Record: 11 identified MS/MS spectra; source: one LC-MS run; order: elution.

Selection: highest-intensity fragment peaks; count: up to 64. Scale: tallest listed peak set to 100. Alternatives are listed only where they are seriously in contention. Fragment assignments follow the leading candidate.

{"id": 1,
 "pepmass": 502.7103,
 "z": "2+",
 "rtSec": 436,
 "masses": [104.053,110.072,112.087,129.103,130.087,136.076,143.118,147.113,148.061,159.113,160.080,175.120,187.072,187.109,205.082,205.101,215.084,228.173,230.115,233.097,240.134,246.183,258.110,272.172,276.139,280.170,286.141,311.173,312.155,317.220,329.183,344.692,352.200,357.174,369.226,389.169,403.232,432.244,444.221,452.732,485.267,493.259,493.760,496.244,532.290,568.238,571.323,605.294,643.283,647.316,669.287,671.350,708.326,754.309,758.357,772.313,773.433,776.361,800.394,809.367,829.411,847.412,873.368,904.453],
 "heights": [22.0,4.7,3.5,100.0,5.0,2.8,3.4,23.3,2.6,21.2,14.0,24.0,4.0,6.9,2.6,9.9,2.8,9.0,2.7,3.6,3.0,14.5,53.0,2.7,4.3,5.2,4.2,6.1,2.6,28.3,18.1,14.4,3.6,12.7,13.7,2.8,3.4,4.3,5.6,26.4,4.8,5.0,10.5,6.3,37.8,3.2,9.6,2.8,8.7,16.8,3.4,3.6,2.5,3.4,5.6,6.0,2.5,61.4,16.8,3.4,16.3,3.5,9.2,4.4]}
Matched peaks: 148.061 is y1+, 205.082 is y2+, 496.244 is y4+, 643.283 is y5+, 772.313 is y6+, 873.368 is y7+, 233.097 is b2+, 187.072 is y2-H2O+, 708.326 is y6-CH4SO+, 754.309 is y6-H2O+, 809.367 is y7-CH4SO+, 215.084 is b2-H2O+, 205.101 is a2+, 104.053 is immonium M, 136.076 is immonium Y
Leading candidate: MTEM(ox)KYGE
Probability correct: 90%
Elemental formula: C41H65N9O16S2
Probable second peptide in the scan: VKEDYPPR [z=2] - 175.120 is y1+, 228.173 is b2+, 272.172 is y2+, 369.226 is y3+, 532.290 is y4+, 647.316 is y5+, 776.361 is y6+, 829.411 is b7+, 904.453 is y7+

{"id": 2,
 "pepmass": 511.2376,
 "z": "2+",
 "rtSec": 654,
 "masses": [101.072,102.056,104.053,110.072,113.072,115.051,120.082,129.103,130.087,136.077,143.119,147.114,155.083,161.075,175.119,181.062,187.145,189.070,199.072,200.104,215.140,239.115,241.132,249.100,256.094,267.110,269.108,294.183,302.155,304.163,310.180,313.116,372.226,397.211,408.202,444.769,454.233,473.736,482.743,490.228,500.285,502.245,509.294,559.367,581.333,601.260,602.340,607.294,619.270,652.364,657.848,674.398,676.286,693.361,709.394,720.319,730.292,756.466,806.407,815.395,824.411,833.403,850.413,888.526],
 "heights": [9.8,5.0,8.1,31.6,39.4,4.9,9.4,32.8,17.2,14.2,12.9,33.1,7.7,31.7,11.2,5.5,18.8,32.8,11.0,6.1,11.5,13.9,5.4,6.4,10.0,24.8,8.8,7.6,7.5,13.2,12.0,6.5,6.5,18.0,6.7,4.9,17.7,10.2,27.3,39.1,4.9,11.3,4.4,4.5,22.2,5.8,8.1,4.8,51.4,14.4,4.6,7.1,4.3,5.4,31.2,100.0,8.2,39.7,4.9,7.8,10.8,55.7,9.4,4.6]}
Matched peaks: 175.119 is y1+, 304.163 is y2+, 490.228 is y4+, 619.270 is y5+, 720.319 is y6+, 833.403 is y7+, 189.070 is b2+, 302.155 is b3+, 601.260 is y5-H2O+, 815.395 is y7-H2O+, 408.202 is y7-H2O++, 161.075 is a2+, 102.056 is immonium E, 104.053 is immonium M
Leading candidate: GMLTEGEER
Probability correct: 99%
Elemental formula: C40H68N12O17S

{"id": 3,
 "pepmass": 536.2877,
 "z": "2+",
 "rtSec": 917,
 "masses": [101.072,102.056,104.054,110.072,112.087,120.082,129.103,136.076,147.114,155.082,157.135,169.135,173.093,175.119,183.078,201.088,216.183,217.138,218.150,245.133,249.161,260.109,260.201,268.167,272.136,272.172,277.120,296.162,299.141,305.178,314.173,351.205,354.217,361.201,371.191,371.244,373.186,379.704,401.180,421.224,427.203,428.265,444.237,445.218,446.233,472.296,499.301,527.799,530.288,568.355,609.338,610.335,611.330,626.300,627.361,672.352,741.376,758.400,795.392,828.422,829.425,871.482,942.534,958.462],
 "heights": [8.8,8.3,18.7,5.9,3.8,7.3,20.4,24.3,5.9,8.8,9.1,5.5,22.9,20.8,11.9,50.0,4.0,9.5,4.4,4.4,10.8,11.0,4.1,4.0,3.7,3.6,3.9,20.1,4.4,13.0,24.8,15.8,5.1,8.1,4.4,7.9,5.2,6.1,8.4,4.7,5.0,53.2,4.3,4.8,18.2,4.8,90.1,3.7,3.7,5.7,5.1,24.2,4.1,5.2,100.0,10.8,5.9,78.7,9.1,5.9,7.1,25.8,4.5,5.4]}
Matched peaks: 175.119 is y1+, 371.244 is y3+, 428.265 is y4+, 499.301 is y5+, 627.361 is y6+, 758.400 is y7+, 379.704 is y7++, 871.482 is y8+, 942.534 is y9+, 201.088 is b2+, 314.173 is b3+, 445.218 is b4+, 354.217 is y3-NH3+, 610.335 is y6-NH3+, 741.376 is y7-NH3+, 371.191 is y7-NH3++, 183.078 is b2-H2O+, 296.162 is b3-H2O+, 427.203 is b4-H2O+, 626.300 is b6-H2O+, 102.056 is a1+, 173.093 is a2+, 155.082 is GP internal, 217.138 is LM-CO internal, 245.133 is LM internal, 260.109 is MQ internal, 101.072 is immonium Q, 104.054 is immonium M, 112.087 is immonium R-NH3
Leading candidate: EALMQAGPVR
Probability correct: 99%
Elemental formula: C45H78N14O14S

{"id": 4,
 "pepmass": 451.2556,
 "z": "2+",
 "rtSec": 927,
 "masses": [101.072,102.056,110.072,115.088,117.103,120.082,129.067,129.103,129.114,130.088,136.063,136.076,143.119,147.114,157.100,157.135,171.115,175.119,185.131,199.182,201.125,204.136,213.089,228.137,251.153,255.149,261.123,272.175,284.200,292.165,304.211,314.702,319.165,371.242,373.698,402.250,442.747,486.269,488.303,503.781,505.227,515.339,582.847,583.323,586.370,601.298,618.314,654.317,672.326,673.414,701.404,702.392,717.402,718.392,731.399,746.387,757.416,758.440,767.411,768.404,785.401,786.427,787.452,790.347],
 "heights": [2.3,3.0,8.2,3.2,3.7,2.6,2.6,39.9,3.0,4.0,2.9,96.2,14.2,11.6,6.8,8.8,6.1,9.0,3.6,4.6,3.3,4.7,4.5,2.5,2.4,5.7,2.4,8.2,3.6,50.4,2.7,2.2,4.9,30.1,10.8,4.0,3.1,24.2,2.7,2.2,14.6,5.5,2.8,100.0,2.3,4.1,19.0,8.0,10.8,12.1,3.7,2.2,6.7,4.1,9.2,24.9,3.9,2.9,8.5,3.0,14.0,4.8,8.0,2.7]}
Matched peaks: 147.114 is y1+, 204.136 is y2+, 319.165 is y3+, 505.227 is y5+, 618.314 is y6+, 731.399 is y7+, 171.115 is b2+, 284.200 is b3+, 129.103 is y1-H2O+, 130.088 is y1-NH3+, 143.119 is a2+, 442.747 is p-NH3++, 102.056 is immonium E
Leading candidate: GIILGEDGK
Probability correct: 90%
Elemental formula: C39H68N10O14
Probable second peptide in the scan: GVYPDVPR [z=2] - 157.100 is b2+, 175.119 is y1+, 272.175 is y2+, 371.242 is y3+, 486.269 is y4+, 583.323 is y5+, 746.387 is y6+

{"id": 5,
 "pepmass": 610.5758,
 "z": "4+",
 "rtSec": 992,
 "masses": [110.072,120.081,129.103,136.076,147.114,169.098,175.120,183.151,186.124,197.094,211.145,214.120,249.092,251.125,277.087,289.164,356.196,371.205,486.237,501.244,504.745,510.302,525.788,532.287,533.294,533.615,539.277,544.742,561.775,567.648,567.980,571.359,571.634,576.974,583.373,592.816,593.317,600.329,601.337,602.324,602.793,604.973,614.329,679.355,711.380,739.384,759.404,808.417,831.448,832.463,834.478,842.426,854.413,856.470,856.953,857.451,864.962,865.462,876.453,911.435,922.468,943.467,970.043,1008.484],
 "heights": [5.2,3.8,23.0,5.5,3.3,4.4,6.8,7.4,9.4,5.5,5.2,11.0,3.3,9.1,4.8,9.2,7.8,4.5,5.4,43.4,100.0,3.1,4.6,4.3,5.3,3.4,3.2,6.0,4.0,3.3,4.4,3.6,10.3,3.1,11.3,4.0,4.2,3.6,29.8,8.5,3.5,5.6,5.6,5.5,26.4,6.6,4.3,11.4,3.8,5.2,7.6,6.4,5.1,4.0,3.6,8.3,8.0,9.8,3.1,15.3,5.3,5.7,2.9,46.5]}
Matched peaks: 175.120 is y1+, 289.164 is y3+, 501.244 is y5+, 251.125 is y5++, 614.329 is y6+, 711.380 is y7+, 356.196 is y7++, 532.287 is y15+++, 600.329 is b11++, 808.417 is b15++, 539.277 is b15+++, 864.962 is b16++, 576.974 is b16+++, 970.043 is b18++, 922.468 is y9-NH3+, 865.462 is b16++ 13C
Leading candidate: KTEAEKTGPEKTTVDIPLPDGGR
Probability correct: 90%
Elemental formula: C104H175N29O38
Probable second peptide in the scan: VNPGDGAFYGPK [z=2] - 147.114 is y1+, 214.120 is b2+, 739.384 is y7+, 854.413 is y8+, 911.435 is y9+, 1008.484 is y10+

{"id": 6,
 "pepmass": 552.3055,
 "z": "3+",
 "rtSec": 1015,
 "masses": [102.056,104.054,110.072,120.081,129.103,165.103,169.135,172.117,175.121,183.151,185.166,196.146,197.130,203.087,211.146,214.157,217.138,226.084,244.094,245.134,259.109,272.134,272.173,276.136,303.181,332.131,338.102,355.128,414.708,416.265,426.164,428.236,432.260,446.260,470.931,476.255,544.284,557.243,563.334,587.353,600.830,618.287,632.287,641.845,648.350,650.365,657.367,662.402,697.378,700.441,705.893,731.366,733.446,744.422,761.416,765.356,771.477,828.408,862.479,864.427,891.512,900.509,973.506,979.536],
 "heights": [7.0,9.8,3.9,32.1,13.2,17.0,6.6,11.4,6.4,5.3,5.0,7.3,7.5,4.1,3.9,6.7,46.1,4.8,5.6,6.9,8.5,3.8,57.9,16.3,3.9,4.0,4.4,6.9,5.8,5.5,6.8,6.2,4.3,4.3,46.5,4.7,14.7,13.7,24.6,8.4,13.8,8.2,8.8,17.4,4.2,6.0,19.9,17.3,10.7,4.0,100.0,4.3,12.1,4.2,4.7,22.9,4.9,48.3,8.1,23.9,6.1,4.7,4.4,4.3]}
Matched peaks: 432.260 is y3+, 761.416 is y6+, 973.506 is y8+, 600.830 is y10++, 657.367 is y11++, 705.893 is y12++, 470.931 is y12+++, 245.134 is b2+, 129.103 is y1-H2O+, 697.378 is y12-NH3++, 217.138 is a2+, 650.365 is PLARPD internal, 102.056 is immonium E, 104.054 is immonium M
Leading candidate: MIPLARPDITDREK
Probability correct: 90%
Elemental formula: C71H123N21O22S

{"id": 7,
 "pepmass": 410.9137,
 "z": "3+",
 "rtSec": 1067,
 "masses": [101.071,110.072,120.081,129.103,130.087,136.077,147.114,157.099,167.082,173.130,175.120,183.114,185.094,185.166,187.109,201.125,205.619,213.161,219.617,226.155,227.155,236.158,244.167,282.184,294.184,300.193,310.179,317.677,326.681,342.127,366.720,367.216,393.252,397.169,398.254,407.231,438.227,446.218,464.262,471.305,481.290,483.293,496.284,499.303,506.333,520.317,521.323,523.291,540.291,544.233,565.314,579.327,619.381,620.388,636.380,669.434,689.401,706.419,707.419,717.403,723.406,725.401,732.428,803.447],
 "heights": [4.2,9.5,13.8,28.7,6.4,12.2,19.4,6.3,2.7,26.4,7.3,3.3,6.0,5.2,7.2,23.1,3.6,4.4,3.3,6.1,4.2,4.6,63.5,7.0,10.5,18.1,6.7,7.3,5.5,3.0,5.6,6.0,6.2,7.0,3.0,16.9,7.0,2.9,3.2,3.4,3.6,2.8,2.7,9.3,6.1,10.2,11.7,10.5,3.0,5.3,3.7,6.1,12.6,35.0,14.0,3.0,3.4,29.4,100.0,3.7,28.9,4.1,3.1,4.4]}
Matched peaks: 147.114 is y1+, 294.184 is y2+, 393.252 is y3+, 506.333 is y4+, 732.428 is y6+, 366.720 is y6++, 398.254 is b3+, 499.303 is b4+, 725.401 is b6+, 129.103 is y1-H2O+, 130.087 is y1-NH3+, 481.290 is b4-H2O+, 579.327 is b5-NH3+, 471.305 is a4+, 101.071 is immonium Q, 120.081 is immonium F
Leading candidate: LRQTPEIVFK
Probability correct: 90%
Elemental formula: C57H95N15O15
Probable second peptide in the scan: ISVLYPK [z=2] - 201.125 is b2+, 244.167 is y2+, 300.193 is b3+, 407.231 is y3+, 520.317 is y4+, 619.381 is y5+, 706.419 is y6+

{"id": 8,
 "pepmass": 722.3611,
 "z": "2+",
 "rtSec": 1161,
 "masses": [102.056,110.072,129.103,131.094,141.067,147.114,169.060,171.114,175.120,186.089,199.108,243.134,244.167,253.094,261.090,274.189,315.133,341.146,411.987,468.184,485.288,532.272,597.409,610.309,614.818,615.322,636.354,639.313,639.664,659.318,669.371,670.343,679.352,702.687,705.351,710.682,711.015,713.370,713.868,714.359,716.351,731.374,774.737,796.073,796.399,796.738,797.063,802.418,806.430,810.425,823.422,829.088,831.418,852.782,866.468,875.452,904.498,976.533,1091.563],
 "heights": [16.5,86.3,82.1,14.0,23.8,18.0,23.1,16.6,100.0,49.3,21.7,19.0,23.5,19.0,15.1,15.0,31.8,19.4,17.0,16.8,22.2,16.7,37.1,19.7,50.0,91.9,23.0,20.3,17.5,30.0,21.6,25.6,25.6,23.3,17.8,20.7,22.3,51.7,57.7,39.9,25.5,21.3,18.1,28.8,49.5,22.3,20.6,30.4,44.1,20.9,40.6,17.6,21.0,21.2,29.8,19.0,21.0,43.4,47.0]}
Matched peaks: 175.120 is y1+, 274.189 is y2+, 669.371 is y5+, 806.430 is y6+, 976.533 is y8+, 1091.563 is y9+, 614.818 is y10++, 468.184 is b4+, 110.072 is immonium H
Leading candidate: SQHDGIHTFFVR
Probability correct: 99%
Elemental formula: C65H94N20O18

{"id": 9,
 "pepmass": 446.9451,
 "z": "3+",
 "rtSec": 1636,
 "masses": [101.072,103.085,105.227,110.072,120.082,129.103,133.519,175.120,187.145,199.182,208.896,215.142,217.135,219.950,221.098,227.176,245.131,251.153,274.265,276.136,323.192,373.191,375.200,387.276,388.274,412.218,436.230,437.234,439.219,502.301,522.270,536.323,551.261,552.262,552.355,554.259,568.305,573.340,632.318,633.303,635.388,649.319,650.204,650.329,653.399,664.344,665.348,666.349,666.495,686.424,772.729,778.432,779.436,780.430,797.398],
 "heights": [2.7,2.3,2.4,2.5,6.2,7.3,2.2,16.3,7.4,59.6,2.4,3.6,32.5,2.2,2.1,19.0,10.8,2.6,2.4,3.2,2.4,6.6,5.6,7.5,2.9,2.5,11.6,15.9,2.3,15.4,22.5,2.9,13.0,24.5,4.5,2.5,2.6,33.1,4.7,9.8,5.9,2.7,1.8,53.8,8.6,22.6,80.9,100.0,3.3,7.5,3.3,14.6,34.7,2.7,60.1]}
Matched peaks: 175.120 is y1+, 387.276 is y3+, 502.301 is y4+, 573.340 is y5+, 686.424 is y6+, 552.355 is b6+, 653.399 is b7+, 635.388 is b7-H2O+
Leading candidate: LKGPGVTIADVLR
Probability correct: 90%
Elemental formula: C60H107N17O17

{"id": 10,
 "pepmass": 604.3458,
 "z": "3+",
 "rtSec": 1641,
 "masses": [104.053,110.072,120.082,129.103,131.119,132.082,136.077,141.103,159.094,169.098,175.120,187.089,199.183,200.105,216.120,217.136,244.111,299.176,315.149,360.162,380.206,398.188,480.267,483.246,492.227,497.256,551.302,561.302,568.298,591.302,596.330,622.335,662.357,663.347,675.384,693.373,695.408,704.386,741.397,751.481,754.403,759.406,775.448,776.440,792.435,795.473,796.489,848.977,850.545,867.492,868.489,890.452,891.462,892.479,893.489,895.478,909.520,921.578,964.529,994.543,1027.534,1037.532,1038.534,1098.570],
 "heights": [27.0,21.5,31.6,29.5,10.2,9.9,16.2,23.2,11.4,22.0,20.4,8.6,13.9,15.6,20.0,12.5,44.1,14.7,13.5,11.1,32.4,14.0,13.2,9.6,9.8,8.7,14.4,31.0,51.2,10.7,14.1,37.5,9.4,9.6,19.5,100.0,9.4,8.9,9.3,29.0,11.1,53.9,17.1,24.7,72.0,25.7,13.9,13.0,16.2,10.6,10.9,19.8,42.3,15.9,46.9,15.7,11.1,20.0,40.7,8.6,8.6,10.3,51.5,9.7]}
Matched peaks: 561.302 is y6+, 662.357 is y7+, 759.406 is y8+, 380.206 is y8++, 890.452 is y9+, 751.481 is b7+, 850.545 is b8+, 921.578 is b9+, 675.384 is b13++, 129.103 is y1-H2O+, 741.397 is y8-H2O+, 104.053 is immonium M
Leading candidate: KIIPDLAVAMPTVSNGGK
Probability correct: 90%
Elemental formula: C80H139N21O24S
Probable second peptide in the scan: GWATVAAFQTR [z=2] - 175.120 is y1+, 244.111 is b2+, 315.149 is b3+, 622.335 is y5+, 693.373 is y6+, 893.489 is y8+, 964.529 is y9+

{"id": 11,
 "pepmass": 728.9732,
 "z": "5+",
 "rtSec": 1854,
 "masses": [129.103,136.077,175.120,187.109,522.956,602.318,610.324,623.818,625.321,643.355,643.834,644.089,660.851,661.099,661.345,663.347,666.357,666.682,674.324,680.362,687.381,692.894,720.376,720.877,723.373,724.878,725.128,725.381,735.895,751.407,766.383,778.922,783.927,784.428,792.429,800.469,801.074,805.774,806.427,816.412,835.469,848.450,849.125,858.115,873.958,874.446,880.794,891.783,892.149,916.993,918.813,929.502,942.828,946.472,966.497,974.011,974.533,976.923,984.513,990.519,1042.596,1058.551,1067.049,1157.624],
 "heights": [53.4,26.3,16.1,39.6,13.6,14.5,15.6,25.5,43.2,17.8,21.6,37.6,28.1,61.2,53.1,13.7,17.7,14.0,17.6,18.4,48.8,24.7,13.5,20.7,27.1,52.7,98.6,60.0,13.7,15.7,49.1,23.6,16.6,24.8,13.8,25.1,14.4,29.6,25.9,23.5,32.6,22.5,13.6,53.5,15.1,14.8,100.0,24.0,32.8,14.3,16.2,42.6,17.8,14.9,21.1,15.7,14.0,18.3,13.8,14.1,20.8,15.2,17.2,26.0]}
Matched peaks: 175.120 is y1+, 929.502 is y7+, 783.927 is y13++, 522.956 is y13+++, 751.407 is y19+++, 848.450 is y21+++, 880.794 is y22+++, 918.813 is y23+++, 674.324 is b6+, 610.324 is b6-CH4SO+, 187.109 is a2+, 725.381 is p-H2O^5, 136.077 is immonium Y, 784.428 is y13++ 13C
Leading candidate: DVAM(ox)QIAAANPQYVSREDVPAEVLQHNKDIFR
Probability correct: 90%
Elemental formula: C158H250N46O51S
Probable second peptide in the scan: RVDKVNAGENYIGDVKDIELGDLVQR [z=4] - 687.381 is y6+, 800.469 is y7+, 1042.596 is y9+, 1157.624 is y10+

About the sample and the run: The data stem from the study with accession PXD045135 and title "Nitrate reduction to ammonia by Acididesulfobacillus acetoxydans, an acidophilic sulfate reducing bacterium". The sample was prepared from Acididesulfobacillus acetoxydans. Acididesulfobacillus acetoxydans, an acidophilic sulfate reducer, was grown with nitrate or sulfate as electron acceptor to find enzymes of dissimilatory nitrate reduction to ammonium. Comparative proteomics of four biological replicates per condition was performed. Recorded for this sample: strain: DSM 29876; material: cells; medium: anoxic basal medium with glycerol and yeast extract; time: mid-exponential phase; treatment: nitrate as electron acceptor (20 mM nitrate). The peptides result from digestion with trypsin. Fragmentation: HCD; instrument: Orbitrap Exploris 480.